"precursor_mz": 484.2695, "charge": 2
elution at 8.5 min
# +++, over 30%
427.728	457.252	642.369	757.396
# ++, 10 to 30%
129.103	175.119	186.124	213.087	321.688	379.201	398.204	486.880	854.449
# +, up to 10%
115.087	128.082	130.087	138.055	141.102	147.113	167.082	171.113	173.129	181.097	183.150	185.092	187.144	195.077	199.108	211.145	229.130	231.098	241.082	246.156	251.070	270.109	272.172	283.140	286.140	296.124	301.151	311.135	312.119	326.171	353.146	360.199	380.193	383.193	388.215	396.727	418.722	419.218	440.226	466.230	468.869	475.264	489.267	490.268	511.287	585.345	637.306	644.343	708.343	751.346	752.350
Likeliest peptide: IPDGKPANR (confidence 99%)
Elemental formula: C41H70N14O13 | Monoisotopic mass: 966.5247 Da | Precursor error: -0.2 ppm | Intensity explained: 73% | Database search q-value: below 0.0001 | Order not fixed by the main ion series: A7-N8
Annotation:
175.119 → y1
360.199 → y3
457.252 → y4
229.130 → y4++
585.345 → y5
642.369 → y6
321.688 → y6++
757.396 → y7
379.201 → y7++
854.449 → y8
427.728 → y8++
211.145 → b2
326.171 → b3
383.193 → b4
511.287 → b5
440.226 → y4-NH3
418.722 → y8-H2O++
419.218 → y8-NH3++
183.150 → a2
475.264 → precursor-H2O++
185.092 → PD-CO internal
186.124 → GK internal
213.087 → PD internal
270.109 → PDG internal
283.140 → PAN internal
301.151 → DGK internal
398.204 → PDGK internal

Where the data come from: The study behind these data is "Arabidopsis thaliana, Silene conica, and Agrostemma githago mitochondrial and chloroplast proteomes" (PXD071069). The study asks how loss of mitochondrial tRNA and ribosomal protein genes has reshaped the mitochondrial translation machinery, by comparing proteomes of purified mitochondria, purified chloroplasts and total leaf tissue across flowering plants with different mitochondrial gene content. Two biological replicates were taken per species and sample type. This subset holds the Arabidopsis thaliana purified chloroplast replicates. Experimental condition: organism: Arabidopsis thaliana; strain: Col-0; material: purified chloroplasts from rosette leaves; time: about 9 weeks after sowing; medium: potting mix, short day (10 h light); extract: PreOmics iST lysis, S-trap tryptic digest. The sample was digested using trypsin. The spectra come from Q Exactive HF, and fragmentation was by HCD.